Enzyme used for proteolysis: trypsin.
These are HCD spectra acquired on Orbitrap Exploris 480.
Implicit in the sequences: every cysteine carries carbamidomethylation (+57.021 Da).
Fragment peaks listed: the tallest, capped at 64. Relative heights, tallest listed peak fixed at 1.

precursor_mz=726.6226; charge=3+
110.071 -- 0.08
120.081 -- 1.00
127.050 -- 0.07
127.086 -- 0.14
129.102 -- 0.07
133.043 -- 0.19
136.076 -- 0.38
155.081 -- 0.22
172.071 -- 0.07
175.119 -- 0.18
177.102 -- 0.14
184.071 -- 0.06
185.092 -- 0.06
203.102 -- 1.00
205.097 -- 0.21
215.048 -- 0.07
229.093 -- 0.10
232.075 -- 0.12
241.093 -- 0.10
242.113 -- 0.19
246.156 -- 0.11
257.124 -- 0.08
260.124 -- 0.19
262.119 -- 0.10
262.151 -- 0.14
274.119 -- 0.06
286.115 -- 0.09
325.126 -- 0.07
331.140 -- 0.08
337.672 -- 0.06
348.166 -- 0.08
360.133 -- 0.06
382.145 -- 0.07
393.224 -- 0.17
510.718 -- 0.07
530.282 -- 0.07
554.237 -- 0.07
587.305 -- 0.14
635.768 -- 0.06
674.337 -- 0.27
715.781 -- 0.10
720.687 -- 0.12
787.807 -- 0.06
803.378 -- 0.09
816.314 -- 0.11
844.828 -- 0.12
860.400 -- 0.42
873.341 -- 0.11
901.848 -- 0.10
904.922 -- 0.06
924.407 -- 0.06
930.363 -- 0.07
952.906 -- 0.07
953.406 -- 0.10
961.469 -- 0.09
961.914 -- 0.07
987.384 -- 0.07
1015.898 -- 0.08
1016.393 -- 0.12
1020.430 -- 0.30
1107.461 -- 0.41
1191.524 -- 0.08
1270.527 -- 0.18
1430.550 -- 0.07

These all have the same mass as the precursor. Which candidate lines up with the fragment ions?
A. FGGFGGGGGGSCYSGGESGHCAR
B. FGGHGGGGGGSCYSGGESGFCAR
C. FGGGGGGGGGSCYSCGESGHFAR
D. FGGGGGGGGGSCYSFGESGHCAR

Candidate C: FGGGGGGGGGSCYSCGESGHFAR.

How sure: 99%
Interpreted peaks: 110.071 -> immonium H | 120.081 -> immonium F | 133.043 -> immonium C(cam) | 136.076 -> immonium Y | 172.071 -> GGG internal | 175.119 -> y1 | 177.102 -> a2 | 205.097 -> b2 | 229.093 -> GGGG internal | 246.156 -> y2 | 262.119 -> b3 | 337.672 -> y6^2 | 393.224 -> y3 | 510.718 -> y9^2 | 530.282 -> y4 | 554.237 -> y10^2 | 587.305 -> y5 | 635.768 -> y11^2 | 674.337 -> y6 | 715.781 -> y12^2 | 787.807 -> y14^2 | 803.378 -> y7 | 816.314 -> y15^2 | 844.828 -> y16^2 | 860.400 -> y8 | 873.341 -> y17^2 | 901.848 -> y18^2 | 930.363 -> y19^2 | 987.384 -> y21^2 | 1015.898 -> y22^2 | 1016.393 -> y22^2 13C | 1020.430 -> y9 | 1107.461 -> y10 | 1270.527 -> y11 | 1430.550 -> y12